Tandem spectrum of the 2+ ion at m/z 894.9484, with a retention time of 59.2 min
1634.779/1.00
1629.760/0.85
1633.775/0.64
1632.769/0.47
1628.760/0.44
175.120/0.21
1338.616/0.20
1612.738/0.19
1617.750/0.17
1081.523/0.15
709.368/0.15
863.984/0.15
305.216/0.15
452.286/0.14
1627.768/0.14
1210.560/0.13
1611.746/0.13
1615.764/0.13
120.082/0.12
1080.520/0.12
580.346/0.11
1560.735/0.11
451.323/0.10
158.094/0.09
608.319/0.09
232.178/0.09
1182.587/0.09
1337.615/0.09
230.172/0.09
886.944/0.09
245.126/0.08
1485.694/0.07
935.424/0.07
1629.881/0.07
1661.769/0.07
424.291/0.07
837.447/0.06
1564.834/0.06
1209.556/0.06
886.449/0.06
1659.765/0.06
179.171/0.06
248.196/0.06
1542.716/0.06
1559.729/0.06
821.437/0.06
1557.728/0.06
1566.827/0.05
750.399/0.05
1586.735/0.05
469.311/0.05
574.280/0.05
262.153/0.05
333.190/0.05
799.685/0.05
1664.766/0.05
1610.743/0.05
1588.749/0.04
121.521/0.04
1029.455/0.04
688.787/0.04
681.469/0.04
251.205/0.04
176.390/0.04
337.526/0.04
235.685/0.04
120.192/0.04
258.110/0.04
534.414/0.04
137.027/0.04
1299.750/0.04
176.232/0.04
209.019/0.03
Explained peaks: 120.082 immonium F, 158.094 y1-NH3, 175.120 y1, 245.126 y2-NH3, 262.153 y2, 305.216 tag ion, 333.190 y3, 424.291 a1, 452.286 b1, 580.346 b2, 608.319 y5, 709.368 y6, 837.447 b4, 935.424 y8-NH3, 1209.556 y10, 1337.615 y11
Candidate: [TMTpro]-FQEQNETFQASR
How sure: almost certain
Modifications: a TMTpro tag on the N-terminus | Formula: C71[13C]7H118N20[15N]2O26 | Monoisotopic mass: 1787.8763 Da | Intensity explained: 18% | Bonds covered: 8 of 11 | Protein match: Golgin subfamily A member 1 (Golga1, Q9CW79) | Precursor neutral mass: 1787.882 Da | Order not shown by the fragments: E3-Q4, N5-E6, F8-Q9

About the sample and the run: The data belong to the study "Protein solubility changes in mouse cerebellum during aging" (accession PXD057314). The biological source of the sample is Mus musculus. The sample: run type: fraction series; material: cerebellum; fraction: 54. Digestion of the proteins employed trypsin. Instrument and fragmentation method: Orbitrap Exploris 480, HCD.